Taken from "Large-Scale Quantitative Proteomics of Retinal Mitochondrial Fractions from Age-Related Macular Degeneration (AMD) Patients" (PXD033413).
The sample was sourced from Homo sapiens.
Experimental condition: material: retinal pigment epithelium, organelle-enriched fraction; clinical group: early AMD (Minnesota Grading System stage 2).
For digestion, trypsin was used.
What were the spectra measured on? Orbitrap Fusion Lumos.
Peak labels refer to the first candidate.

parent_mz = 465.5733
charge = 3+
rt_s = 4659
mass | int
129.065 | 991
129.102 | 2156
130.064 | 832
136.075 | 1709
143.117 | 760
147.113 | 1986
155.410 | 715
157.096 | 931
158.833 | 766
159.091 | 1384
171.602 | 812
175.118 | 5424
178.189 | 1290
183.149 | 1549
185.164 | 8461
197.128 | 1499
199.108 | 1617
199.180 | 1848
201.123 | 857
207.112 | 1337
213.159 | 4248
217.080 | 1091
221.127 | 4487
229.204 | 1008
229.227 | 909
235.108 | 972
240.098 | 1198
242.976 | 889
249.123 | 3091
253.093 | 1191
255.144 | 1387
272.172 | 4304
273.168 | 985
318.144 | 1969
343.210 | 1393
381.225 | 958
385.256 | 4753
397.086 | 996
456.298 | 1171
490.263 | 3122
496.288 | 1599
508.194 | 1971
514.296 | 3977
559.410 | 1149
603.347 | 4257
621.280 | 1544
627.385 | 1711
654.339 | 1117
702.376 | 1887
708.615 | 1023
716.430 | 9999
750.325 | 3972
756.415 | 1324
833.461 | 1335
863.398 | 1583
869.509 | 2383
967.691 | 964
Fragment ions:
- 175.118: y1
- 385.256: y3
- 272.172: y2
- 514.296: y4
- 750.325: b6-H2O
- 869.509: y7
- 508.194: b4-H2O
- 627.385: y5
- 496.288: y4-H2O
- 863.398: b7-H2O
- 621.280: b5-H2O
- 255.144: y2-NH3
- 756.415: y6
- 240.098: b2-H2O
Proposed peptide: EQMHLELELPR, probability 99%
Calculated monoisotopic mass: 1393.7024 Da; Mass error: -3.1 ppm; Share of listed intensity explained: 31%; Taxon: Homo sapiens; Neutral mass: 1393.698 Da